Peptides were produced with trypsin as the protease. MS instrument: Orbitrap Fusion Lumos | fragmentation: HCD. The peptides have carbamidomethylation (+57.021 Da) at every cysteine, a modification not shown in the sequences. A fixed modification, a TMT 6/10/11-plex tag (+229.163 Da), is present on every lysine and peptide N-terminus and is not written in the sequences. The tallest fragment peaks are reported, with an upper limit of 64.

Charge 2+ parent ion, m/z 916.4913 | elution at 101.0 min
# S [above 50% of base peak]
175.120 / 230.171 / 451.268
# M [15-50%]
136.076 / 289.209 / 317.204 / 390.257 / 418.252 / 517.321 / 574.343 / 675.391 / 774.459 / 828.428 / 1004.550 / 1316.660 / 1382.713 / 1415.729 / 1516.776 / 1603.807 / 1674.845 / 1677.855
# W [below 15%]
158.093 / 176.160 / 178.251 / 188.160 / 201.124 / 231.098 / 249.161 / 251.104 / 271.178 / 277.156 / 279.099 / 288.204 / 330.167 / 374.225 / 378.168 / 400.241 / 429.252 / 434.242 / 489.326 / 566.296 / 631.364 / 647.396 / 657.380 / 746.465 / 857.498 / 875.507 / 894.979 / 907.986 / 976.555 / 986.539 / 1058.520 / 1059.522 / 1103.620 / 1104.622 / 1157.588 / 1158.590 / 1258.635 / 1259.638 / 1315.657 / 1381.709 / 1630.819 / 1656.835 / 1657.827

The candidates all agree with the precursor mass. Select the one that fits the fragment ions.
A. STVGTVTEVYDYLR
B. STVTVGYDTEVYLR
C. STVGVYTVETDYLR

Option A: STVGTVTEVYDYLR. Series b and y, matched ions: 19 for A, 11 for B and 12 for C.

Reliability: confident, 99%
What each peak is: 136.076 is imm. Y, 158.093 is y1-NH3, 175.120 is y1, 201.124 is internal TV, 230.171 is cleaved tag, 231.098 is internal TE, 249.161 is internal YL-CO, 251.104 is internal YD-CO, 271.178 is y2-NH3, 277.156 is internal YL, 279.099 is internal YD, 288.204 is y2, 289.209 is a1, 317.204 is b1, 330.167 is internal VTE, 378.168 is internal VYD, 390.257 is a2, 400.241 is b2-H2O, 418.252 is b2, 434.242 is y3-NH3, 451.268 is y3, 489.326 is a3, 517.321 is b3, 566.296 is y4, 574.343 is b4, 647.396 is a5, 657.380 is b5-H2O, 675.391 is b5, 746.465 is a6, 774.459 is b6, 828.428 is y6, 857.498 is b7-H2O, 875.507 is b7, 976.555 is a8, 986.539 is b8-H2O, 1004.550 is b8, 1058.520 is y8, 1103.620 is b9, 1104.622 is b9 isotope, 1157.588 is y9, 1258.635 is y10, 1315.657 is y11, 1381.709 is b11